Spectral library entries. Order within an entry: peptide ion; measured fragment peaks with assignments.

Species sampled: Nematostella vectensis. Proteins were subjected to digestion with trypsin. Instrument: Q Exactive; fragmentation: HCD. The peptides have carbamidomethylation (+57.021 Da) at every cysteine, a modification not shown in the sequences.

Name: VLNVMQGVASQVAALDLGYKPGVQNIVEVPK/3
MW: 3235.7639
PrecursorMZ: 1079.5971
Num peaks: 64
226.155 68 y2-H2O
228.134 114 LN internal
244.165 368 y2
260.106 78 MQ internal
294.180 69
327.202 999 b3
343.233 102 y3
345.159 100 NVM internal
365.218 64
381.249 55
398.277 293 a4
426.271 366 b4
444.231 77
458.244 115 LNVM internal
464.287 82
472.277 109 y4
481.314 60
540.286 71 b5-NH3
557.313 125 b5
586.303 59
641.354 56
668.345 81 b6-NH3
685.368 152 b6
704.441 91
725.367 95 b7-NH3
742.393 106 b7
805.478 70
837.447 58
841.463 76 b8
912.483 81 b9
926.502 59 y17-NH3 2+
934.519 72
935.526 73
936.519 104
991.547 310
1006.065 78 y19 2+
1055.589 71 y20 2+
1064.594 56 y10-H2O
1104.627 97
1119.625 86 y21 2+
1163.143 271 y22 2+
1179.673 449 y11
1198.665 465 y23 2+
1248.207 104 y24 2+
1276.715 587 y25 2+
1284.689 102
1307.761 118 y12
1320.707 124
1332.226 178 y26-NH3 2+
1340.746 326 y26 2+
1397.747 80 y27-NH3 2+
1406.253 401 y27 2+
1408.240 68
1455.785 61 y28 2+
1470.826 59 y13
1512.831 75 y29 2+
1513.283 78
1513.829 107
1527.849 118 y14
1639.761 57
1640.959 125 y15
1641.935 93
1755.949 101 y16
1767.954 54
Est. probability: 0.99

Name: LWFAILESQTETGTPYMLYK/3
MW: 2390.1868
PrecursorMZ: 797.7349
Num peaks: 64
171.113 203
175.119 62
185.093 59
187.087 329
187.144 63
213.087 82 TE-H2O internal
215.140 81 LE-CO internal
216.098 95 SQ internal
219.113 213 FA internal
227.175 64 IL internal
231.096 57 TE internal
243.134 157 LE internal
253.057 73
261.123 85 PY internal
266.078 67
272.177 464 a2
299.134 59
300.172 999 b2
310.175 296 y2
332.198 302 FAI internal
334.155 66 WF internal
346.176 193
383.193 193
392.162 188 PYM internal
405.189 152 WFA internal
407.711 94 y6 2+
417.291 60
423.260 180 y3
428.177 74
445.285 99 FAIL internal
447.237 433 b3
505.248 59 PYML internal
518.279 380 b4
519.273 65
554.300 218 y4
591.318 73
603.366 86 a5
621.319 69
631.364 356 b5
663.332 64
666.348 83
668.304 70
717.365 67 y5
718.366 295
744.452 74 b6
814.416 716 y6
854.405 70
856.389 61
864.503 64
873.480 82 b7
915.461 157 y7
954.484 79 y8-H2O
972.486 539 y8
1026.566 84
1027.563 180
1055.516 168 y9-H2O
1073.533 483 y9
1098.601 267
1184.578 199 y10-H2O
1202.582 81 y10
1229.655 89
1285.615 81 y11-H2O
1303.634 180 y11
1500.688 72 y13-H2O
Est. probability: 0.99

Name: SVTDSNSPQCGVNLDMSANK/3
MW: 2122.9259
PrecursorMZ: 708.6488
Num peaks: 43
147.077 174
147.113 120 y1
159.113 999 a2
160.576 66
175.119 168
178.054 147
183.113 106 VT-H2O internal
187.107 399 b2
200.139 84 NL-CO internal
201.125 84 VT internal
202.083 81 SN internal
203.066 83 DS internal
226.119 125 PQ internal
228.134 330 NL internal
239.114 97
254.102 83
258.143 92
261.156 152 y2
267.109 174
272.098 79
359.205 94
419.230 106 y4
423.195 85
501.288 78
508.260 119
531.282 144
550.268 152 y5
555.180 82
575.279 83
603.335 113
658.344 75
665.290 563 y6
701.384 99
717.330 180 y13 2+
778.387 93 y7
779.385 420
830.395 96
892.418 665 y8
911.493 111
972.502 84
1048.510 173 y10
1208.542 179 y11
1764.498 90
Est. probability: 0.99